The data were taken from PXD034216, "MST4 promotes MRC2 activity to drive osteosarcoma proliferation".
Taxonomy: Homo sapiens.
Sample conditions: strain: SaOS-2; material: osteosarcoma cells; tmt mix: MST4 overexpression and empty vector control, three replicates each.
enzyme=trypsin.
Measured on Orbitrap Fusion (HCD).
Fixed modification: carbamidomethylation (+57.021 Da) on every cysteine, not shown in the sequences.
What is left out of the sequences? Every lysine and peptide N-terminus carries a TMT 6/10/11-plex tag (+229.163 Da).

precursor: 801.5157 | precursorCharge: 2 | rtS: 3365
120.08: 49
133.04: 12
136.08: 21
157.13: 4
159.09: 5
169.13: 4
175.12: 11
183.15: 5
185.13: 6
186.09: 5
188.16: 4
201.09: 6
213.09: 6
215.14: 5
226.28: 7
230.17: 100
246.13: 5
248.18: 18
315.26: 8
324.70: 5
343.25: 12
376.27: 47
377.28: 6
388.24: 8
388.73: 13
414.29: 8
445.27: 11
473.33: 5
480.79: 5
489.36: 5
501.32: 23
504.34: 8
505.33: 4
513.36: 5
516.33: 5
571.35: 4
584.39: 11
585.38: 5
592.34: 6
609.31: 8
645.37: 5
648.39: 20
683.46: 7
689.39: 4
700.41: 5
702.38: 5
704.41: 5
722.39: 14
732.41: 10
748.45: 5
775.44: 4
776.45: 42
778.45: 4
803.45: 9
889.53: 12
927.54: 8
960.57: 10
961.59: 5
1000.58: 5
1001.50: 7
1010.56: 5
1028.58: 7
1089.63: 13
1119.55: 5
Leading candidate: LAVASVTEILK (strong)
Modifications: only the fixed ones
Calculated monoisotopic mass: 1601.0169 Da
Source protein: DnaJ homolog subfamily C member 13 (DNAJC13, O75165)
Species: Homo sapiens
Neutral mass: 1601.017 Da
Peaks accounted for: [(376.27, "y1"), (489.36, "y2"), (343.25, "b1"), (414.29, "b2"), (513.36, "b3"), (584.39, "b4"), (1000.58, "b8"), (315.26, "a1"), (230.17, "intact tag")]